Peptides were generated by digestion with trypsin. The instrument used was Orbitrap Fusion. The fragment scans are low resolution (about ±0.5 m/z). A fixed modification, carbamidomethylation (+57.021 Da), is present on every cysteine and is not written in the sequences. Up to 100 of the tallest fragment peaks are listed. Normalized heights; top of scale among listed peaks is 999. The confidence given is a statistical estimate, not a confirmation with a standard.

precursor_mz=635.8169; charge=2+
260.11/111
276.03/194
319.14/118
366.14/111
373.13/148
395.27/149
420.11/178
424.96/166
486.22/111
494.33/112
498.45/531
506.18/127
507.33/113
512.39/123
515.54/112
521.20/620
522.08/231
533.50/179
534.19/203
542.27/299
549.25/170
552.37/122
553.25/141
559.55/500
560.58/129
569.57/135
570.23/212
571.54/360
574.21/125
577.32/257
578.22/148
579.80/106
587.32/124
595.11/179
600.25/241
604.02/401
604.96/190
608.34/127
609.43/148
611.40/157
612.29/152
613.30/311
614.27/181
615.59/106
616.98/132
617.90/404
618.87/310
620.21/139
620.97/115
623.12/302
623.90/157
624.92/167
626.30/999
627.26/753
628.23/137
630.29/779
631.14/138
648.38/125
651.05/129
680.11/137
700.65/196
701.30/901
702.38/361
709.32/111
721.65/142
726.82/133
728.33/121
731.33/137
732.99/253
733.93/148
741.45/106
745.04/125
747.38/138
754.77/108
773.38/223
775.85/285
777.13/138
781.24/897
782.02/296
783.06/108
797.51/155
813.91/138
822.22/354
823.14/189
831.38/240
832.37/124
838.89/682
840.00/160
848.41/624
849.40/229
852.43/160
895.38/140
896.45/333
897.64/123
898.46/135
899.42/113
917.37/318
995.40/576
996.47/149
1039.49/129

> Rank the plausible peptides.
FGAFM[+15.9949]APLTSGR
ID confidence: 99%

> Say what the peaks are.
[(276.03, "b3"), (319.14, "y3"), (420.11, "y4"), (498.45, "y9²⁺"), (542.27, "a5"), (570.23, "b5"), (630.29, "y6"), (631.14, "y6 13C"), (701.30, "y7"), (702.38, "y7 13C"), (848.41, "y8"), (849.40, "y8 13C"), (995.40, "y9"), (996.47, "y9 13C"), (1039.49, "b10")]

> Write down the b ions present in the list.
b3, b5 and b10.

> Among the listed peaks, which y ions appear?
y3, y4, y6, y7, y8 and y9.

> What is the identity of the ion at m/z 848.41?
m/z 848.41 = y8; the last 8 residues (MAPLTSGR), charge 1+.

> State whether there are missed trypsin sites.
No.